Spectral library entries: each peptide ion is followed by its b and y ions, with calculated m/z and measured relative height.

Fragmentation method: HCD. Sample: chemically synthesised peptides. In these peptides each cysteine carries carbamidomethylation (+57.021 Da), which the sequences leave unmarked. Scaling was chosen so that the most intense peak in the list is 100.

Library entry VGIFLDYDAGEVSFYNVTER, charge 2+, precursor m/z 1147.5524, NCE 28
1015.484|100 (y8)
1300.617|89 (y11)
1371.654|62 (y12)
1114.553|57 (y9)
1486.681|41 (y13)
405.209|39 (y3)
270.181|38 (b3)
781.384|35 (y6)
417.250|31 (b4)
618.321|30 (y5)
928.452|30 (y7)
175.119|27 (y1)
923.451|24 (b8)
994.488|24 (b9)
645.361|23 (b6)
1243.595|22 (y10)
304.162|20 (y2)
808.424|20 (b7)
1649.744|17 (y14)
1012.965|12 (y17²⁺)
530.334|11 (b5)
1279.620|11 (b12)
1764.771|11 (y15)
504.278|8 (y4)
1180.552|8 (b11)

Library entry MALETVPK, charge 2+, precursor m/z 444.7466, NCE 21
686.408|100 (y6)
203.085|66 (b2)
757.445|65 (y7)
244.166|30 (y2)
573.324|28 (y5)
343.708|12 (y6²⁺)
316.169|10 (b3)
343.234|3 (y3)
147.113|2 (y1)
379.226|2 (y7²⁺)
546.259|2 (b5)
645.328|2 (b6)

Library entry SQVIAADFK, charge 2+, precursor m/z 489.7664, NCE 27
216.098|100 (b2)
763.435|91 (y7)
664.366|67 (y6)
551.282|34 (y5)
315.166|28 (b3)
294.181|21 (y2)
480.245|9 (y4)
409.208|5 (y3)
147.113|3 (y1)
428.250|3 (b4)
499.287|1 (b5)

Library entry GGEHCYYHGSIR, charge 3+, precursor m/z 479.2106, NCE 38
432.257|100 (y4)
569.315|41 (y5)
285.161|27 (y5²⁺)
175.119|26 (y1)
732.379|16 (y6)
381.152|12 (b4)
541.182|11 (b5)
704.246|11 (b6)
375.235|10 (y3)
895.442|10 (y7)
528.240|8 (y8²⁺)
1055.473|8 (y8)
288.203|6 (y2)
366.693|5 (y6²⁺)
115.050|4 (b2)
867.309|4 (b7)
448.225|3 (y7²⁺)
596.769|3 (y9²⁺)
502.688|1 (b8²⁺)

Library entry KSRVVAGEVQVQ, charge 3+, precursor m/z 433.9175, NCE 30
147.076|100 (y1)
463.775|47 (b9²⁺)
414.240|44 (b8²⁺)
527.804|40 (b10²⁺)
827.473|29 (b8)
246.145|23 (y2)
926.542|22 (b9)
1054.600|10 (b10)
577.338|7 (b11²⁺)
570.372|6 (b5)
641.409|4 (b6)
698.431|4 (b7)
216.134|3 (b2)

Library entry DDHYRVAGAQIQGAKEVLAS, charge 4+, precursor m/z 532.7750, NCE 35
106.050|100 (y1)
557.257|96 (b10²⁺)
533.306|47 (y16³⁺)
177.087|38 (y2)
580.620|29 (b16³⁺)
493.228|24 (b9²⁺)
613.799|15 (b11²⁺)
741.858|15 (b14²⁺)
706.339|14 (b13²⁺)
677.829|13 (b12²⁺)
457.709|11 (b8²⁺)
613.643|11 (b17³⁺)
870.427|11 (b16²⁺)
429.199|10 (b7²⁺)
368.120|9 (b3)
985.449|9 (b9)
1113.507|8 (b10)
919.961|7 (b17²⁺)
344.146|5 (b5²⁺)
774.436|4 (y8)
805.905|4 (b15²⁺)
857.390|4 (b7)
393.680|3 (b6²⁺)
471.229|2 (b13³⁺)
531.183|2 (b4)
633.346|2 (y18³⁺)
651.338|2 (b18³⁺)
914.411|2 (b8)
1226.591|2 (b11)
371.841|1 (b10³⁺)
518.282|1 (y5)
537.606|1 (b15³⁺)

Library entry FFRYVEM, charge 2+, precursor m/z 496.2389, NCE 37
150.058|100 (y1)
451.245|71 (b3)
614.309|50 (b4)
713.377|48 (b5)
842.420|29 (b6)
844.402|28 (y6)
697.334|23 (y5)
295.144|7 (b2)

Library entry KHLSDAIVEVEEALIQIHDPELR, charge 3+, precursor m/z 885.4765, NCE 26
514.298|100 (y4)
879.468|100 (y7)
711.367|83 (b13²⁺)
766.384|67 (y6)
1071.066|67 (b19²⁺)
767.909|50 (b14²⁺)
1007.527|50 (y8)
1138.592|50 (y20²⁺)
1195.134|50 (y21²⁺)
175.119|33 (y1)
266.161|33 (b2)
288.203|33 (y2)
379.245|33 (b3)
629.325|33 (y5)
675.849|33 (b12²⁺)
824.451|33 (b15²⁺)
888.481|33 (b16²⁺)
945.502|33 (y16²⁺)
1120.611|33 (y9)
560.809|17 (y9²⁺)
611.327|17 (b11²⁺)
945.023|17 (b17²⁺)

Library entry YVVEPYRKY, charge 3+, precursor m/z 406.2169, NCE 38
726.393|100 (y5)
629.341|27 (y4)
363.700|24 (y5²⁺)
855.436|20 (y6)
466.277|12 (y3)
310.176|6 (y2)
182.081|4 (y1)
263.139|4 (b2)
954.504|4 (y7)

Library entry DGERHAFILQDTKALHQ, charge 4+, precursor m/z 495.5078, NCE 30
349.203|100 (y6²⁺)
147.076|78 (y1)
463.728|74 (b8²⁺)
407.186|67 (b7²⁺)
468.257|59 (y4)
284.135|57 (y2)
641.812|50 (b11²⁺)
333.651|45 (b6²⁺)
298.133|35 (b5²⁺)
527.288|32 (y9²⁺)
520.270|30 (b9²⁺)
595.258|29 (b5)
813.364|25 (b7)
583.830|24 (y10²⁺)
926.448|24 (b8)
657.364|18 (y11²⁺)
596.352|17 (y5)
298.679|13 (y5²⁺)
812.426|13 (y7)
397.219|10 (y3)
611.652|10 (b16³⁺)
458.199|9 (b4)
470.746|8 (y8²⁺)
602.992|8 (y15³⁺)
697.399|7 (y6)
1039.532|7 (b9)
406.717|6 (y7²⁺)
692.336|4 (b12²⁺)
791.902|4 (b14²⁺)
848.444|4 (b15²⁺)
940.485|4 (y8)
173.056|3 (b2)
621.999|3 (y16³⁺)
756.384|3 (b13²⁺)
1053.569|3 (y9)
507.944|2 (y13³⁺)
559.978|2 (y14³⁺)
761.412|2 (y13²⁺)
1282.617|1 (b11)

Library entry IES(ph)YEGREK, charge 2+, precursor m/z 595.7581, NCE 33
489.278|100 (y4)
618.321|94 (y5)
781.384|86 (y6)
243.134|84 (b2)
948.382|48 (y7)
147.113|29 (y1)
410.132|20 (b3)
474.695|13 (y7²⁺)
539.216|12 (y8²⁺)
276.155|10 (y2)
432.257|10 (y3)
1077.425|8 (y8)